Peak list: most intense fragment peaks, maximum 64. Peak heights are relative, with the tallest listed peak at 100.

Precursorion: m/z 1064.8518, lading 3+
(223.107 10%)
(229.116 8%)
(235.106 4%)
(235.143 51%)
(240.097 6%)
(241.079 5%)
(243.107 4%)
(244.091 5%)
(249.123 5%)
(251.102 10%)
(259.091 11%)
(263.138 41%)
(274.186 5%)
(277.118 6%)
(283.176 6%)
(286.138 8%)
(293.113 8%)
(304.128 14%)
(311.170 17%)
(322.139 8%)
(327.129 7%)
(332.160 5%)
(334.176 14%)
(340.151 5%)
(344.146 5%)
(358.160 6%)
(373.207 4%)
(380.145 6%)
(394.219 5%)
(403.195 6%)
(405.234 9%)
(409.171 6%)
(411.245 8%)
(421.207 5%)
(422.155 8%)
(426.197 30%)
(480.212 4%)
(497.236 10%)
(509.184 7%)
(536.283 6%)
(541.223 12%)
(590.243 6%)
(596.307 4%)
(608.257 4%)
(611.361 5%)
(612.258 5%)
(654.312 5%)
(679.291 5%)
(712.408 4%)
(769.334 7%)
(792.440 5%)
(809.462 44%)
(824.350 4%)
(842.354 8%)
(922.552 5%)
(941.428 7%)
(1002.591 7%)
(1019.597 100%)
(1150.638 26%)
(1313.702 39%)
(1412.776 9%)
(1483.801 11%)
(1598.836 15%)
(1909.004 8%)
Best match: VYASYEEVLDDPNVDAVYMPLPTSLHVR
ID confidence: confident
Mods: none | Formula: C144H218N34O46S | Monoisotopic mass: 3191.5485 Da | Precursor error: -4.7 ppm | Matched intensity: 85% | Residues the ladder does not order: V1-Y2, Y5-E7, L9-D11, P12-V14, S24-L25, V27-R28
Marked peaks: y2 274.186; y3 411.245; y5 611.361; y6 712.408; y7 809.462; y7(2+) 405.234; y8 922.552; y9 1019.597; y10 1150.638; y11 1313.702; y12 1412.776; y13 1483.801; y14 1598.836; y17 1909.004; b2 263.138; b3 334.176; b4 421.207; b7 842.354; b8 941.428; y3-NH3 394.219; y7-NH3 792.440; b4-H2O 403.195; b7-H2O 824.350; a2 235.143; SY-CO internal 223.107; EV internal 229.116; YA internal 235.106; EE-H2O internal 241.079; SY internal 251.102; EE internal 259.091; VDA internal 286.138; YE internal 293.113; YAS-H2O internal 304.128; PNV internal 311.170; YAS internal 322.139; DPN internal 327.129; EEV-H2O internal 340.151; LDD internal 344.146; EEV internal 358.160; SYE internal 380.145; YEE internal 422.155; DPNV internal 426.197; PNVDA internal 497.236; SYEE internal 509.184; PTSLH internal 536.283

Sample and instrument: Proteolysis was carried out with trypsin. Fragmentation mode: HCD.